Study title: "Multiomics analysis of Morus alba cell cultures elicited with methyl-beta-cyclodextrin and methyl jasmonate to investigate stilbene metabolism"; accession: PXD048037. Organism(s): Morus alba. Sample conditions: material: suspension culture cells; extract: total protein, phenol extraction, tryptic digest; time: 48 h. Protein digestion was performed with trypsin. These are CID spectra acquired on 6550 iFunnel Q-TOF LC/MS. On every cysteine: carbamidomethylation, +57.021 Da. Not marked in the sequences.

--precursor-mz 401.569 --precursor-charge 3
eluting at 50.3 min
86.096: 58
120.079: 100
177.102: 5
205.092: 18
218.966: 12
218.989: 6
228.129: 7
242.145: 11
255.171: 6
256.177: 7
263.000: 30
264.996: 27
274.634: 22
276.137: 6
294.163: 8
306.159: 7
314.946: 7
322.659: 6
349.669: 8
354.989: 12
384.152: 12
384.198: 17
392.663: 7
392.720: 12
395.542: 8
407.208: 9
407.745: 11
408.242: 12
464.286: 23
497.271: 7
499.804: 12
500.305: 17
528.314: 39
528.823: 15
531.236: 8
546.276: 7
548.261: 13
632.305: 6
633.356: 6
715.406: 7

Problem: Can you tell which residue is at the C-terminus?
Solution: R (arginine).

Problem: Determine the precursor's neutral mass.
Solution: 1201.685 Da, from (m/z − 1.00728) × 3.

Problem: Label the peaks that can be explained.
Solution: 86.096 (imm L/I), 120.079 (imm F), 177.102 (a2), 276.137 (b3), 407.745 (y7++), 464.286 (y8++), 499.804 (y9++), 528.314 (y10++), 715.406 (y6)

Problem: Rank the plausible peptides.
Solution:
1. FGALVDSLKPR (99%)

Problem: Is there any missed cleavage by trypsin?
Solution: No.

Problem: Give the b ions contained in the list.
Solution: b3.

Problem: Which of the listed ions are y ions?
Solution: y6, y7, y8, y9 and y10.

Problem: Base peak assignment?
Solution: m/z 120.079: imm F, the immonium ion of phenylalanine.